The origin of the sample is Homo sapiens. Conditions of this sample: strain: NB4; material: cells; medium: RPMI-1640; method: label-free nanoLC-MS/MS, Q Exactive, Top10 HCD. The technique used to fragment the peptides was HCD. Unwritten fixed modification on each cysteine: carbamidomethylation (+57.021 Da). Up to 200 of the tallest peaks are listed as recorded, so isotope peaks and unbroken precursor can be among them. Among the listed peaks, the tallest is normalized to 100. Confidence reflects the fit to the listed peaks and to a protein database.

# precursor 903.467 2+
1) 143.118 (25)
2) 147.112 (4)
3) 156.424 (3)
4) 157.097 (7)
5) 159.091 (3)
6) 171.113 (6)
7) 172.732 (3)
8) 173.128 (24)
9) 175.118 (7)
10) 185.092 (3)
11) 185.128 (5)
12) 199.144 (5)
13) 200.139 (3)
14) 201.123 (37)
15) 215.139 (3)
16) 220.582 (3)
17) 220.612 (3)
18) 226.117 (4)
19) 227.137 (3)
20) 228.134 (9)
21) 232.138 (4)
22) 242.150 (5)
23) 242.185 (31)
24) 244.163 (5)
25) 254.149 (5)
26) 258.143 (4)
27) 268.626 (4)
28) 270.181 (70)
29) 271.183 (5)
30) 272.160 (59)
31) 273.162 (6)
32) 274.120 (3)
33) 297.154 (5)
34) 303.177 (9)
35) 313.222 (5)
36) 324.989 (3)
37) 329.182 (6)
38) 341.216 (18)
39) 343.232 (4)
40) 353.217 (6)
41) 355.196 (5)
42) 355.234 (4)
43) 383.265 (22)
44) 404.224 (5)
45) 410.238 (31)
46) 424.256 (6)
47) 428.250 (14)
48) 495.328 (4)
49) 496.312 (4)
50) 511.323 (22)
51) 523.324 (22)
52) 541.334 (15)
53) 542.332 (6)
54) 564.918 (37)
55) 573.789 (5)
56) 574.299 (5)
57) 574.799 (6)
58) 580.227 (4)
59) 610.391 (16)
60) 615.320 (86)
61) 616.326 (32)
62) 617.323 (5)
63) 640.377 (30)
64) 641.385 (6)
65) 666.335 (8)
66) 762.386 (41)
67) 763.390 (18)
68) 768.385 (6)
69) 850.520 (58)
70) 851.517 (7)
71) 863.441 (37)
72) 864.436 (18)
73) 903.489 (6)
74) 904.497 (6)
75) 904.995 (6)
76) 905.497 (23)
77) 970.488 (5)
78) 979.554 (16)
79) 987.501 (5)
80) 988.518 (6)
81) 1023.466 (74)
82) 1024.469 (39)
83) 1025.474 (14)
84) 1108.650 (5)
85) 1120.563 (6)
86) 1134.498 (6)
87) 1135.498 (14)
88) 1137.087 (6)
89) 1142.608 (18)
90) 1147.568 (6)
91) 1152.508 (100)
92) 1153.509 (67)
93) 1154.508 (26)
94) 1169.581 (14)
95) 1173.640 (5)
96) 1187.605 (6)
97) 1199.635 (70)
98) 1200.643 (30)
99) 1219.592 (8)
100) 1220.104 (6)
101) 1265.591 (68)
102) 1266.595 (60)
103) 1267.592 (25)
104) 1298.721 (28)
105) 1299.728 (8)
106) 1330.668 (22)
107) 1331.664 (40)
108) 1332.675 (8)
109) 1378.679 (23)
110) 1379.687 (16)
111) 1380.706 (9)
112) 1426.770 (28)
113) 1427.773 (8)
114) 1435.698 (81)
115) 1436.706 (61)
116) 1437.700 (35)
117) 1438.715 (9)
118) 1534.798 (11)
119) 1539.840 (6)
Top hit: SIAVGLLECTFPNTGAR
Probability correct: 99%
Close rivals: -
Modifications: only the fixed ones
Formula: C78H128N22O25S
Theoretical neutral mass: 1804.9142 Da
Bonds covered: 13 of 16
Source protein: Protein transport protein Sec23A (SEC23A, Q15436)
Protein positions: 269-285
Fragment assignments:
mz,ion
143.12,internal AV-CO
157.10,internal VG
171.11,internal AV
173.13,a2
175.12,y1
185.13,internal IA
201.12,b2
228.13,internal AVG
244.16,a3
254.15,b3-H2O
270.18,internal VGL
271.18,internal VGL 13C
272.16,b3
273.16,b3 13C
303.18,y3
341.22,internal IAVG
353.22,b4-H2O
383.27,internal VGLL
404.22,y4
410.24,b5-H2O
428.25,b5
523.32,b6-H2O
541.33,b6
615.32,y6
616.33,y6 13C
762.39,y7
763.39,y7 13C
863.44,y8
864.44,y8 13C
1023.47,y9
1024.47,y9 13C
1025.47,y9 13C2
1134.50,y10-H2O
1152.51,y10
1153.51,y10 13C
1154.51,y10 13C2
1265.59,y11
1266.60,y11 13C
1267.59,y11 13C2
1378.68,y12
1379.69,y12 13C
1435.70,y13
1436.71,y13 13C
1437.70,y13 13C2
1438.72,y13 13C3